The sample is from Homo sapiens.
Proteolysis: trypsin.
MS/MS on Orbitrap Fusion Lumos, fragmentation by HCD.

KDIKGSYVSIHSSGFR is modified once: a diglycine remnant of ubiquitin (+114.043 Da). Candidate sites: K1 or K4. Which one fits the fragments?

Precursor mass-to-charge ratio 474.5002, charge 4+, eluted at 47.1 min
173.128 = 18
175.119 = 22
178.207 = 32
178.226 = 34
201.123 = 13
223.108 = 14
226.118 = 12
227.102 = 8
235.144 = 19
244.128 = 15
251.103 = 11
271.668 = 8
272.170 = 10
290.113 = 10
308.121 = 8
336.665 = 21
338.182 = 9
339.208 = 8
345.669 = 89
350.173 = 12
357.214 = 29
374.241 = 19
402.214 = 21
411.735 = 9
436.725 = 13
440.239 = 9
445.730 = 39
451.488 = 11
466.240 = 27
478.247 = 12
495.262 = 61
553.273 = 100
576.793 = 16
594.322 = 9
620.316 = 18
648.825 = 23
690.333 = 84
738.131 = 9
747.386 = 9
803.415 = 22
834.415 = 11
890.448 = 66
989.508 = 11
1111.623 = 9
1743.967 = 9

Compatible with b2 at 244.128 and b3 at 357.214: K4. Not compatible: K1. K4 carries the modification: KDIK(+114.04)GSYVSIHSSGFR.

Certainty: 99%
Peak identities: 173.128 int. SI-CO, 175.119 y1, 201.123 int. SI, 223.108 int. SY-CO, 226.118 b2-H2O, 227.102 b2-NH3, 244.128 b2, 251.103 int. SY, 336.665 y6-H2O(2+), 338.182 int. SIH, 339.208 b3-H2O, 345.669 y6(2+), 350.173 int. SYV, 357.214 b3, 402.214 y7(2+), 436.725 y8-H2O(2+), 445.730 y8(2+), 466.240 y4, 495.262 y9(2+), 553.273 y5, 576.793 y10(2+), 594.322 b10-H2O(2+), 620.316 y11(2+), 648.825 y12(2+), 690.333 y6, 803.415 y7, 890.448 y8, 989.508 y9